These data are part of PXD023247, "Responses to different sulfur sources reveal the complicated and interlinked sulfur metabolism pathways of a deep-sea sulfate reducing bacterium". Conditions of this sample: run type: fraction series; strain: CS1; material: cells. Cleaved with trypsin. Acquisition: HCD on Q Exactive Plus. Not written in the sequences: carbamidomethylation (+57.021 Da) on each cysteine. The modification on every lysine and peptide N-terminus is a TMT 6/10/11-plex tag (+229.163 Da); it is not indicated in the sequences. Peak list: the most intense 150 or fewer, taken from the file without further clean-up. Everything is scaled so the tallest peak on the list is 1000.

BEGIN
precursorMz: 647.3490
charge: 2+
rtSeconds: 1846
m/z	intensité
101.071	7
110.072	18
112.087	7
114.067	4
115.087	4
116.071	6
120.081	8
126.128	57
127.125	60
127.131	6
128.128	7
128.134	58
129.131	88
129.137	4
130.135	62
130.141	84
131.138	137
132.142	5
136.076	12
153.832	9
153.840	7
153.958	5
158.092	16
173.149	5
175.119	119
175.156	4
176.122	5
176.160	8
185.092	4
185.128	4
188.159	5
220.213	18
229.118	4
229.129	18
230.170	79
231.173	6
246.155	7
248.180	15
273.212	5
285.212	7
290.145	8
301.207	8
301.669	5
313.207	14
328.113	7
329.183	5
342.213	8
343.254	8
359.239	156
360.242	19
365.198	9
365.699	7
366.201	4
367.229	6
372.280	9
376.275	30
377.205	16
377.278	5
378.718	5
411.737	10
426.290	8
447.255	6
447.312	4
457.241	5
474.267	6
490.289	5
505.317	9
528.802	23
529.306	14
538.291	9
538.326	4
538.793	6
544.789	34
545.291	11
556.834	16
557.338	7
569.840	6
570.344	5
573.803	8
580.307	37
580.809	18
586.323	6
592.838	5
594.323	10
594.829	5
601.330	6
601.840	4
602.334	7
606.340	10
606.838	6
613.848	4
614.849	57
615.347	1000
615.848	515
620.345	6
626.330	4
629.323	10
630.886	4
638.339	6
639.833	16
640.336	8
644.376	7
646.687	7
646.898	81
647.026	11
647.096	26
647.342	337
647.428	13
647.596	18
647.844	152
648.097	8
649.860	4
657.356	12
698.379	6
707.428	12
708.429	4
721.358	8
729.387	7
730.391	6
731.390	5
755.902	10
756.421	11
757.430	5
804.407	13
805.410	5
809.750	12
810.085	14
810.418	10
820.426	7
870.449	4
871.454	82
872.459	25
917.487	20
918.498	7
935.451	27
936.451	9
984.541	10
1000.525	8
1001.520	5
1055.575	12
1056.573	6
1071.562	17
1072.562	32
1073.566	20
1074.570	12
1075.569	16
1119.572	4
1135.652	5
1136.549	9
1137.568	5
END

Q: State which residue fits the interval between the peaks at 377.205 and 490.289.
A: Difference 113.084, in line with leucine or isoleucine (L/I) (residue mass 113.084).

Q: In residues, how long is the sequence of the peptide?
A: Residues: 9.

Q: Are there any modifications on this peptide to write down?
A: Yes. Modification entry: oxidation on M1.

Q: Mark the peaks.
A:
- 112.087: imm. R-17
- 126.128: tag reporter
- 127.125: tag reporter
- 127.131: tag reporter
- 128.128: tag reporter
- 128.134: tag reporter
- 129.131: tag reporter
- 129.137: tag reporter
- 130.135: tag reporter
- 130.141: tag reporter
- 131.138: tag reporter
- 132.142: tag reporter isotope
- 158.092: y1-17
- 175.119: y1
- 176.122: y1 isotope
- 229.129: y2-17
- 230.170: intact tag
- 231.173: intact tag isotope
- 246.155: y2
- 342.213: y3-17
- 359.239: y3
- 360.242: y3 isotope
- 377.205: b1
- 426.290: b2-64
- 457.241: y4-17
- 474.267: y4
- 490.289: b2
- 586.323: b3-64
- 615.347: parent-64^2
- 615.848: parent-64^2 isotope
- 638.339: parent-18^2
- 644.376: y6
- 647.342: parent^2
- 647.844: parent^2 isotope
- 657.356: b4-64
- 721.358: b4
- 756.421: b5-64
- 757.430: b5-64 isotope
- 804.407: y7
- 805.410: y7 isotope
- 820.426: b5
- 871.454: b6-64
- 872.459: b6-64 isotope
- 917.487: y8
- 918.498: y8 isotope
- 935.451: b6
- 936.451: b6 isotope
- 984.541: b7-64
- 1055.575: b8-64
- 1056.573: b8-64 isotope
- 1119.572: b8

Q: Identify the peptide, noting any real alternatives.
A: M[Oxidation]LCAVDLAR, probability 99%

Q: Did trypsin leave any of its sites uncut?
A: Missed cleavages: none.

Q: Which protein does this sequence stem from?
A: Thioredoxin domain-containing protein (E8L03_17265, A0ABX6NIV0), residues 601 to 609.

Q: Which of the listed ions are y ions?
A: y1, y2, y3, y4, y6, y7 and y8.